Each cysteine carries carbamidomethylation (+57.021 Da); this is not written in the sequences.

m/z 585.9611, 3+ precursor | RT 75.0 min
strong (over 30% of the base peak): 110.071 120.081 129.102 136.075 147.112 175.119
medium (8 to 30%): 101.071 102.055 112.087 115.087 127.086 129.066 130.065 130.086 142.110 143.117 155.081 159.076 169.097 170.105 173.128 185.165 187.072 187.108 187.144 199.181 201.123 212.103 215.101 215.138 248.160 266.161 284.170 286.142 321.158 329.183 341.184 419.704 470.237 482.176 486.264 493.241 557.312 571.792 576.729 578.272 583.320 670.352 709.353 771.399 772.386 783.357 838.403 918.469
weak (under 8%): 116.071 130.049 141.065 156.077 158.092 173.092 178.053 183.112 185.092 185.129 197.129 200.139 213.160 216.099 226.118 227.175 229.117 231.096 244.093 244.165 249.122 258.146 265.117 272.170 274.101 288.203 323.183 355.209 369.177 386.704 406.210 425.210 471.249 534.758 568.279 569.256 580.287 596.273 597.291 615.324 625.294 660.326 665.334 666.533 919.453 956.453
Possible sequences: {"KGHN(deam)GTIEFTSLDAHK": "confident"}
Chemical formula: C76H118N22O26
Calculated mass: 1754.8588 Da
Mass error: +1.5 ppm
Matched intensity: 45%
Bond coverage: 10 of 15
Precursor neutral mass: 1754.861 Da
Peak labels:
147.112: y(1)
284.170: y(2)
355.209: y(3)
470.237: y(4)
583.320: y(5)
670.352: y(6)
771.399: y(7)
918.469: y(8)
323.183: b(3)
596.273: b(6)
838.403: b(8)
419.704: b(8) 2+
493.241: b(9) 2+
129.102: y(1)-H2O
130.086: y(1)-NH3
266.161: y(2)-H2O
571.792: y(10)-H2O 2+
169.097: b(2)-NH3
578.272: b(6)-H2O
534.758: b(10)-H2O 2+
580.287: precursor-NH3 3+
274.101: int(N(deam)GT)
102.055: imm(E)
110.071: imm(H)
120.081: imm(F)

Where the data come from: The sample was sourced from Homo sapiens. The sample: strain: primary erythroid progenitor (CFU-E) cells; material: whole cell lysate; clinical group: healthy donor; treatment: unstimulated, growth factor deprived; method: label-free LC-MS/MS, Q Exactive. The protease here was trypsin. Frag. method: HCD.